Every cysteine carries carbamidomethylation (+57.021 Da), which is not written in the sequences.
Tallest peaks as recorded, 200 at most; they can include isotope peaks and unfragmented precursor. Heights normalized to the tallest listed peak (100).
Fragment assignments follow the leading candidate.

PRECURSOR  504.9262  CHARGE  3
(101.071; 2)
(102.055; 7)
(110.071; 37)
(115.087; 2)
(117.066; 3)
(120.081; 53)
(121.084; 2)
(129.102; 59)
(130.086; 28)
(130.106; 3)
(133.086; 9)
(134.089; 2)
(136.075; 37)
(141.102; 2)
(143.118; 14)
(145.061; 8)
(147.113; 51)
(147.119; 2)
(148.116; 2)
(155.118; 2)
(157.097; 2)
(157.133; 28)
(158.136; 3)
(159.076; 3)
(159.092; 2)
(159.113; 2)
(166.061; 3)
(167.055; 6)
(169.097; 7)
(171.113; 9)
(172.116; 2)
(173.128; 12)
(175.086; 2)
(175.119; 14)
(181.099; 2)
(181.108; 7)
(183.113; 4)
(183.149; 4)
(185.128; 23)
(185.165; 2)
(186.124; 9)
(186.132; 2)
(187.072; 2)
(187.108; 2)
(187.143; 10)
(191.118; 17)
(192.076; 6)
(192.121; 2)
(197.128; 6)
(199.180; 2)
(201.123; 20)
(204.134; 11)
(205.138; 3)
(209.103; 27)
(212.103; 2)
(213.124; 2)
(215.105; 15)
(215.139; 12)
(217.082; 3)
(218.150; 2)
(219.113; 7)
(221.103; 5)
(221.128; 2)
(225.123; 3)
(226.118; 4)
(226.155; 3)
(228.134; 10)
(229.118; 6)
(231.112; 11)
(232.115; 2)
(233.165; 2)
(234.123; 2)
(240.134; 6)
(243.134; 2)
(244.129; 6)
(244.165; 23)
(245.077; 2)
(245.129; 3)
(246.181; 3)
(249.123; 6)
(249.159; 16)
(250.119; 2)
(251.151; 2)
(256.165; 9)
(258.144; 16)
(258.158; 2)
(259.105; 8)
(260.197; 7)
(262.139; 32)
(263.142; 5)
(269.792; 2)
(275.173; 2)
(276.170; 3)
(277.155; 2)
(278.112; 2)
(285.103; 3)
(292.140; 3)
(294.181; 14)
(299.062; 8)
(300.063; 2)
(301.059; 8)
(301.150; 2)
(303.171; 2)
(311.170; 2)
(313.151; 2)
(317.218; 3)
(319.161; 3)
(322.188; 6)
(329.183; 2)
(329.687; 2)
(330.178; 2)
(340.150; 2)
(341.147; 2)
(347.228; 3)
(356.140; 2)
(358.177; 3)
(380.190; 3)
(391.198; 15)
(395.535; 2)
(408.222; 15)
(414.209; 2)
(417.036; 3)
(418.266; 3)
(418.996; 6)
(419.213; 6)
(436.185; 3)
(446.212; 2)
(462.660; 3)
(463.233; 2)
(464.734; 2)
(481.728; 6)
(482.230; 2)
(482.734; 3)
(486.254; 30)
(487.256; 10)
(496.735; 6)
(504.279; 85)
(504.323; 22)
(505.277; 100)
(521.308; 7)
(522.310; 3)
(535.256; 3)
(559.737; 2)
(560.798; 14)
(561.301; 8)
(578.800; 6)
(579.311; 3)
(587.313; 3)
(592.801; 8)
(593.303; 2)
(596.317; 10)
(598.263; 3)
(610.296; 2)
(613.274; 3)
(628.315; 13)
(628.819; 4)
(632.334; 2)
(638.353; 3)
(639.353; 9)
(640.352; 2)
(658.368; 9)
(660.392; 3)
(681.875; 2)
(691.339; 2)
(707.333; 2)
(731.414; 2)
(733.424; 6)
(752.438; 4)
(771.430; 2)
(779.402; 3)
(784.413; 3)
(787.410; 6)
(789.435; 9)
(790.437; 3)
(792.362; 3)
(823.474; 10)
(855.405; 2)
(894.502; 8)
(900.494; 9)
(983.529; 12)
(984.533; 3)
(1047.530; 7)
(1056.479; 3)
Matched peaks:
129.102	y1-H2O
120.081	imm F
147.113	y1
110.071	imm H
130.086	y1-NH3
258.144	b3
408.222	y3
391.198	y3-NH3
294.181	y2
560.798	y9-CH4SO++
628.315	y10++
983.529	y8-CH4SO
596.317	y10-CH4SO++
658.368	y5
900.494	y7
145.061	b2
592.801	y9++
561.301	y9-CH4SO++ isotope
102.055	imm E
1047.530	y8
521.308	y4
419.213	y10+++
240.134	b3-H2O
787.410	y6
322.188	internal IAH
496.735	b9++
628.819	y10++ isotope
117.066	a2
130.106	y1-H2O isotope
984.533	y8-CH4SO isotope
522.310	y4 isotope
613.274	b6
380.190	internal LEH
276.170	y2-H2O
329.183	b4
855.405	b8
610.296	b11++
121.084	imm F isotope
356.140	internal AHM[Oxidation]
148.116	y1 isotope
593.303	y9++ isotope
311.170	b4-H2O
277.155	y2-NH3
Candidate sequences:
1. SGIAHM[Oxidation]LEHLNFK (99%)
Modifications: oxidation on M6
Formula: C67H105N19O19S
Order not shown by the fragments: S1-G2

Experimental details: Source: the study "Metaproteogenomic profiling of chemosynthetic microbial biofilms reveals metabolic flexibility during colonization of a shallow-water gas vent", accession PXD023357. Sample details: organism: microbial mat metagenome (Epsilon- and Gammaproteobacteria); material: filamentous microbial biofilm; setting: shallow-water marine gas vent, about 3 m depth; extract: total protein, Laemmli buffer and urea, in-gel trypsin digest; method: label-free nanoLC-MS/MS, C18, Q Exactive HF, data-dependent acquisition. The digestion used trypsin.